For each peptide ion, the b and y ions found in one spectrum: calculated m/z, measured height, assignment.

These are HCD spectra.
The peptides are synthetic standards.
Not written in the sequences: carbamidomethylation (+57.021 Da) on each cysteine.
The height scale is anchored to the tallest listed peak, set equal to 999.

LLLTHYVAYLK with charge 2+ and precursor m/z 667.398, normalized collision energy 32
147.113	480	y1
227.175	999	b2
260.197	300	y2
340.259	170	b3
447.248	380	y7++
494.297	160	y4
497.771	280	y8++
554.313	430	y9++
593.366	110	y5
610.856	220	y10++
741.429	110	b6
756.429	290	y6
893.488	460	y7
911.535	260	b8
994.536	440	y8
1074.598	220	b9
1107.620	380	y9

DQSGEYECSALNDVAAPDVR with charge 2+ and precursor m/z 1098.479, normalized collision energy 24
175.119	60	y1
244.093	40	b2
274.187	170	y2
331.125	30	b3
389.214	50	y3
486.267	999	y4
517.189	80	b5
557.304	470	y5
628.341	430	y6
680.252	80	b6
727.410	110	y7
809.295	60	b7
842.437	110	y8
933.420	30	y17++
956.480	240	y9
969.325	50	b8
976.936	40	y18++
1056.357	20	b9
1069.564	210	y10
1127.395	80	b10
1140.601	140	y11
1227.633	160	y12
1240.479	110	b11
1387.663	190	y13
1469.549	40	b13
1516.706	180	y14
1568.617	90	b14
1639.654	110	b15
1679.769	110	y15
1710.691	150	b16

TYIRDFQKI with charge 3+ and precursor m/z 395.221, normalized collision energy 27
132.102	130	y1
260.197	250	y2
265.118	120	b2
403.730	390	y6++
460.272	999	y7++
526.780	20	b8++
534.303	30	b4
535.324	30	y4
541.803	509	y8++
649.330	20	b5
650.351	40	y5
796.399	60	b6
806.452	120	y6
924.457	40	b7

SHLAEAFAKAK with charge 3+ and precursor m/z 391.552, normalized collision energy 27
147.113	100	y1
173.626	20	y3++
209.145	80	y4++
218.150	270	y2
225.098	779	b2
269.635	40	b5++
282.679	280	y5++
305.153	20	b6++
318.197	140	y6++
338.182	400	b3
346.245	240	y3
382.719	20	y7++
409.219	370	b4
417.282	999	y4
418.237	180	y8++
474.779	160	y9++
513.772	20	b10++
538.262	599	b5
543.309	30	y10++
564.350	539	y5
609.299	569	b6
635.388	240	y6
756.367	70	b7
764.430	160	y7
827.405	30	b8
835.467	100	y8

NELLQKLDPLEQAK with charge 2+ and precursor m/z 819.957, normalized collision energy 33
147.113	130	y1
218.150	200	y2
244.093	949	b2
346.208	180	y3
357.177	999	b3
470.261	210	b4
475.251	140	y4
521.301	30	y9++
526.293	20	b9++
585.330	20	y10++
588.335	20	y5
598.320	80	b5
641.872	60	y11++
647.356	20	b11++
685.388	959	y6
698.414	120	y12++
726.414	30	b6
746.904	10	b13++
762.935	20	y13++
800.415	200	y7
839.499	100	b7
913.499	260	y8
954.525	240	b8
1041.594	220	y9
1164.662	20	b10
1169.652	130	y10
1282.737	120	y11
1293.705	50	b11
1395.821	30	y12
1421.763	10	b12

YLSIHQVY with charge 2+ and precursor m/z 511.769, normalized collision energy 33
182.081	999	y1
277.155	640	b2
281.150	102	y2
307.668	13	b5++
364.187	128	b3
371.698	128	b6++
409.208	102	y3
546.267	858	y4
614.330	218	b5
659.351	77	y5
742.388	371	b6
746.383	871	y6
841.457	166	b7
859.467	269	y7